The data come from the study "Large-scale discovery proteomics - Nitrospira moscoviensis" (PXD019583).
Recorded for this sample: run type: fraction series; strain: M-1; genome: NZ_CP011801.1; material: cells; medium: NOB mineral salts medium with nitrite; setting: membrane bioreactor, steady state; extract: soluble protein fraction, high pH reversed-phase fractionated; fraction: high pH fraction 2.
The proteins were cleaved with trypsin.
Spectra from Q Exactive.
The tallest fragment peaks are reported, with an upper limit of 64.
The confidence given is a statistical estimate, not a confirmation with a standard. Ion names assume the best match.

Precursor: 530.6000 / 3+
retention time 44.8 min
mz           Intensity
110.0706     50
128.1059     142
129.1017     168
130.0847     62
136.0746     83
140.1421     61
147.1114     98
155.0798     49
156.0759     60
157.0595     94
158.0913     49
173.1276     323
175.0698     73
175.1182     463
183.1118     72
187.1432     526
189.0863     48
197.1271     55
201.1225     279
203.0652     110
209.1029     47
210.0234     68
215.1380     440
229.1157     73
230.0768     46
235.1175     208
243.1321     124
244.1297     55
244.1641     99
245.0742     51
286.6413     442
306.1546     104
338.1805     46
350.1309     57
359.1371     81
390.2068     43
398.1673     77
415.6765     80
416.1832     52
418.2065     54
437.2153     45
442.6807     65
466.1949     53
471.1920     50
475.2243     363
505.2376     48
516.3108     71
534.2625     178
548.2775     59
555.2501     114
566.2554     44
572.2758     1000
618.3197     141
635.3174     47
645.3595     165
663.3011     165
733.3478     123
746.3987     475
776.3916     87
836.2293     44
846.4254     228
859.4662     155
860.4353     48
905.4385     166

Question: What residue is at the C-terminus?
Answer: It is arginine (R).

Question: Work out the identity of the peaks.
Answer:
* 110.0706 = Imm-H
* 158.0913 = y1-NH3
* 175.1182 = y1
* 215.1380 = a2
* 243.1321 = b2
* 286.6413 = y5^2+
* 306.1546 = internal PHA
* 398.1673 = internal PGQD
* 418.2065 = y3
* 437.2153 = internal HALD
* 475.2243 = y4
* 534.2625 = internal PHALD
* 548.2775 = b5
* 555.2501 = y5-NH3
* 572.2758 = y5
* 776.3916 = b7
* 905.4385 = b8

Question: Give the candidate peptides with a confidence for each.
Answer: IEPHALDELPGQDR
Probability correct: 99%
Another precursor seems to contribute: TLLDIDNTR/2 at m/z 530.78, with y3 390.2068, y4 505.2376, y5 618.3197, y6 733.3478, y7 846.4254